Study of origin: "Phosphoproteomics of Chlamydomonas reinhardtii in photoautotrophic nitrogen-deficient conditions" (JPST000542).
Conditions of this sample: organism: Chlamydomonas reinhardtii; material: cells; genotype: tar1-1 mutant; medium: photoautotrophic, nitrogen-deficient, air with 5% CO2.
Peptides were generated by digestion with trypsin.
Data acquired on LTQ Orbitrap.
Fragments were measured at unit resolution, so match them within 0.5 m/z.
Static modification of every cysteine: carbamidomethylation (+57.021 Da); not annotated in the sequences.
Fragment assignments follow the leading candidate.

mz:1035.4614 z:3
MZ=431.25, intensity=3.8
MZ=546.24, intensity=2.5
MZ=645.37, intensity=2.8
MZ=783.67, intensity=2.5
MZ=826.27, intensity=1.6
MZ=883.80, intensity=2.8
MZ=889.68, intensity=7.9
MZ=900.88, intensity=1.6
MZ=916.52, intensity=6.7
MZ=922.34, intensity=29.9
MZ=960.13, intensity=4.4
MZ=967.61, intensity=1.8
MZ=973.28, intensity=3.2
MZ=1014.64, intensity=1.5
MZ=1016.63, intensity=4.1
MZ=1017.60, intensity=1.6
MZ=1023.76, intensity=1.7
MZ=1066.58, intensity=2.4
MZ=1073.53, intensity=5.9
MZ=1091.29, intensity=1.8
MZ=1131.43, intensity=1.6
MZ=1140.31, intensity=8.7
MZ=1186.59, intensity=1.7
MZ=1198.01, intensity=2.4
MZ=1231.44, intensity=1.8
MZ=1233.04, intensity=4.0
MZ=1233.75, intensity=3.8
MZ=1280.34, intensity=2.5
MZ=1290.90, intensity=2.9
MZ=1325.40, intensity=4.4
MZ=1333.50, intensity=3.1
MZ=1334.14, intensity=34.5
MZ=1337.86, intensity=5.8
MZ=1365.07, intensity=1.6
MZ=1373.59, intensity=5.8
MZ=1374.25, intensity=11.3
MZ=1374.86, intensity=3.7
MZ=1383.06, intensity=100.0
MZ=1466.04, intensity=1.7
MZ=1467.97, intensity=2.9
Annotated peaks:
431.25 → y4
546.24 → y5 +D
645.37 → y6 +V
1073.53 → y11
1186.59 → y12 +L
783.67 → y16++
1066.58 → y21++
1140.31 → y22++ +M(+15.99)
1233.04 → y24++ +AD
1334.14 → y26++ +SD
1383.06 → y27++ +P
922.34 → y27+++
1280.34 → b26++
1337.86 → b27++ +D
1373.59 → y27-H2O++
1374.25 → y27-NH3++
Call: AVGLPSDADM(+15.99)GNS(+79.97)EVGHNALGSGQVVDQGAR (firm)
Modified residues: oxidation on M10 and phosphorylation on S13
Error: -1.4 ppm
Order not shown by the fragments: A1-L4, S6-D7, A8-D9, G11-V15, G16-A19, G21-V25, Q28-R31